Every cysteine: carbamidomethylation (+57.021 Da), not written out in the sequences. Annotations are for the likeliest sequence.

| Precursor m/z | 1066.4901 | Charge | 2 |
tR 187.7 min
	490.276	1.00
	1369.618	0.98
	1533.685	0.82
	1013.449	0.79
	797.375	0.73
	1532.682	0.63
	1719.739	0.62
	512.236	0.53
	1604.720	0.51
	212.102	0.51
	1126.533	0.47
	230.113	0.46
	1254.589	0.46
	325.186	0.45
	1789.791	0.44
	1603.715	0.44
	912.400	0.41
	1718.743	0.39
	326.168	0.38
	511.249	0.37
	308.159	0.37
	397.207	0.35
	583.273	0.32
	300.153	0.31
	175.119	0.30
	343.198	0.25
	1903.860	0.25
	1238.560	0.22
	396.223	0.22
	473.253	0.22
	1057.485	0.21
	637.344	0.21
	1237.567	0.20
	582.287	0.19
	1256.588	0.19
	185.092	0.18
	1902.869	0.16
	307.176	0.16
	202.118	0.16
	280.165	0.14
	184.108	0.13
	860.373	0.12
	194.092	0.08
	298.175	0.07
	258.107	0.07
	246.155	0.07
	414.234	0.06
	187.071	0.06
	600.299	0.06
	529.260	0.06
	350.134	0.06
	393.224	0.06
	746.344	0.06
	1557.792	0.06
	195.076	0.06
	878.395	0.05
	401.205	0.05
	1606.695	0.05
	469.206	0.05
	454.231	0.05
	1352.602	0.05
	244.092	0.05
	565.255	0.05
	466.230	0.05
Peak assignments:
ion	m/z
y4+	490.276
y11+	1369.618
y12+ iso1	1533.685
y8+	1013.449
y6+	797.375
y12+	1532.682
y14+ iso1	1719.739
b5-NH3+	512.236
y13+ iso1	1604.720
b2-H2O+	212.102
y9+	1126.533
b2+	230.113
y10+	1254.589
b3-H2O+	325.186
y15+	1789.791
y13+	1603.715
y7+	912.400
y14+	1718.743
b3-NH3+	326.168
b5-H2O+	511.249
b4-NH3+	397.207
b6-NH3+	583.273
int. IAD	300.153
y1+	175.119
b3+	343.198
y16+ iso1	1903.860
y10-NH3+ iso1	1238.560
b4-H2O+	396.223
y4-NH3+	473.253
precursor-H2O++	1057.485
y5+	637.344
y10-NH3+	1237.567
b6-H2O+	582.287
y16+	1902.869
a2+	202.118
b8-H2O+	860.373
int. ADA	258.107
y2+	246.155
b4+	414.234
int. AD	187.071
b6+	600.299
b5+	529.260
int. DAY	350.134
y3+	393.224
b8+	878.395
int. TIAD	401.205
y11-NH3+	1352.602
int. DQ	244.092
Proposed sequence: QTIADAYDQLTDCFPFAR, probability 99%
Monoisotopic mass: 2130.9681 Da; Precursor mass error: -1.1 ppm; Matched intensity: 90%; Backbone bonds with an ion: 16 of 17; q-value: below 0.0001; Species: Pseudomonas aeruginosa; Observed mass: 2130.966 Da

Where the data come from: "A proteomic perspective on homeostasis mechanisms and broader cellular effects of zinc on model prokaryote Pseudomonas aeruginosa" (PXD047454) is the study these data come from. Species sampled: Pseudomonas aeruginosa PAO1. The sample: material: cells; medium: M9 minimal medium; time: 16 h (mid-log phase). Enzymatic digestion was performed using trypsin. Spectra from Q Exactive.